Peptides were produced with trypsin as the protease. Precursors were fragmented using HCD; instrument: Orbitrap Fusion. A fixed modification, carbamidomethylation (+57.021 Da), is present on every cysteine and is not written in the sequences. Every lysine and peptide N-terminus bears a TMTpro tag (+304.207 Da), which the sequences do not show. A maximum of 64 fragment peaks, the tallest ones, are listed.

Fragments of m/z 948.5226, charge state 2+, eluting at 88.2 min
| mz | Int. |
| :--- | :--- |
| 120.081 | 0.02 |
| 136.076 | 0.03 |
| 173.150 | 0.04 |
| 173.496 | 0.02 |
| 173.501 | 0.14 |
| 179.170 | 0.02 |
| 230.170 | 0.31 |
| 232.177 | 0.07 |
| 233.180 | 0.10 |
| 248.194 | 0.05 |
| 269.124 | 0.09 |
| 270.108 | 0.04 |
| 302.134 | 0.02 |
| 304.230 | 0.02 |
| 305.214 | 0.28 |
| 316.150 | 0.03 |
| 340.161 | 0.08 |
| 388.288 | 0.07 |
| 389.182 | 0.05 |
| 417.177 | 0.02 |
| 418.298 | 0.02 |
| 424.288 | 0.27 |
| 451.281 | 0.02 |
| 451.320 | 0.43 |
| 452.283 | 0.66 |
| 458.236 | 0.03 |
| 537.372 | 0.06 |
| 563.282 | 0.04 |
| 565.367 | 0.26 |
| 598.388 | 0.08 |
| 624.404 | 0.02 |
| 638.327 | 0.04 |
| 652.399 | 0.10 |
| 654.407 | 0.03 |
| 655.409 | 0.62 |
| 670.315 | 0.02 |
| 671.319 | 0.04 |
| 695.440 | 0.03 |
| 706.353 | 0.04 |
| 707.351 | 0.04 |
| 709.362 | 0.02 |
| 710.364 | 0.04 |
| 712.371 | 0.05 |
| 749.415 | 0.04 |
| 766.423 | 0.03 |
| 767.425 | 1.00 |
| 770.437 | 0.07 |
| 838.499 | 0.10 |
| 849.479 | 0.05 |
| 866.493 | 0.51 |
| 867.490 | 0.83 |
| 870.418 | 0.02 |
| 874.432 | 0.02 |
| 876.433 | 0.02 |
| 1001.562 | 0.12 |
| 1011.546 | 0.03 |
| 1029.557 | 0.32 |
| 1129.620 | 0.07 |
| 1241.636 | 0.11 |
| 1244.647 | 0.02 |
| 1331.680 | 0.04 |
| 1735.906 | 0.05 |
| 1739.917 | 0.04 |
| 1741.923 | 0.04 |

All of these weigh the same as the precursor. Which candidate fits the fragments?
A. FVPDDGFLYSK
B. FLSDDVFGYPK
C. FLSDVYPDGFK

C

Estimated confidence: 0.99
Peak labels:
767.425 b4
867.490 y5
452.283 b1
655.409 y3
866.493 b5
451.320 y1
1029.557 b6
305.214 intact tag
424.288 a1
565.367 b2
1001.562 a6
1241.636 b8
652.399 b3
838.499 a5
598.388 y2
1129.620 y7
770.437 y4
537.372 a2
849.479 y5-H2O
1331.680 y9
270.108 int(PDG)
749.415 b4-H2O
136.076 imm(Y)
316.150 int(LSD)
1011.546 b6-H2O
1244.647 y8
120.081 imm(F)
624.404 a3
417.177 int(PDGF)
302.134 int(SDV)